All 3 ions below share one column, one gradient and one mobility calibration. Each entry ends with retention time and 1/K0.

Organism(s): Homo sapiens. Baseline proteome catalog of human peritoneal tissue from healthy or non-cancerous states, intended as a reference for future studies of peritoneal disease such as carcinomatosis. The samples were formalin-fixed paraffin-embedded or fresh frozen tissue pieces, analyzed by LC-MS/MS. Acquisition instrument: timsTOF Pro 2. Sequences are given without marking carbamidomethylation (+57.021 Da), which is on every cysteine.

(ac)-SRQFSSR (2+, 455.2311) RT 7.3 min; 1/K0 = 0.761
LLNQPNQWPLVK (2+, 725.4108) RT 55.2 min; 1/K0 = 0.948
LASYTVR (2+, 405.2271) RT 19.5 min; 1/K0 = 0.701